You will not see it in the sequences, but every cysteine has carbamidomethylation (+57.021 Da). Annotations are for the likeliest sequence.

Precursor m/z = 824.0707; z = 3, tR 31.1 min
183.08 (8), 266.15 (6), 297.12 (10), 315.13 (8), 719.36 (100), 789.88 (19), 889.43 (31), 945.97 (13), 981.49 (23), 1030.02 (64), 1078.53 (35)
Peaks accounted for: 789.88 is y14^2, 889.43 is y16^2 +QA, 945.97 is y17^2 +L, 981.49 is y18^2 +A, 1030.02 is y19^2 +P, 1078.53 is y20^2 +P, 719.36 is y20^3, 315.13 is b3 +EAN, 183.08 is b2-H2O, 297.12 is b3-H2O, 266.15 is internal-PPA
Plausible peptides:
- EANPPALQAPTETDRANTEAFAR 0.90
Modifications: none; Theoretical neutral mass: 2469.1884 Da; Matched intensity: 100%; Cleavages seen: 6 of 22; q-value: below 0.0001; Protein match: Lipoprotein (CCNA_01445, A0A0H3C6J5); Measured neutral mass: 2469.190 Da

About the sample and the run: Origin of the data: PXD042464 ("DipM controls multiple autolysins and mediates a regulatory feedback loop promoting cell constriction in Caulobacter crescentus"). The biological source of the sample is Caulobacter vibrioides. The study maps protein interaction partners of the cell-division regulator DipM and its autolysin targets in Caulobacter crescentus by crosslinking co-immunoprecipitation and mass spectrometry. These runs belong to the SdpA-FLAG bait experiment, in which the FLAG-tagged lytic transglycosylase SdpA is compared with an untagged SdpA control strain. Formaldehyde-crosslinked cells grown in M2G with xylose were lysed (French press, Triton X-100), anti-FLAG magnetic bead pull-down, on-bead trypsin digestion, C18 cleanup, LC-MS/MS on Q Exactive Plus. Sample details: strain: NA1000 derivative; material: cells; extract: anti-FLAG co-immunoprecipitation after formaldehyde crosslinking. The proteins had been digested by trypsin. Setup: Q Exactive Plus, HCD.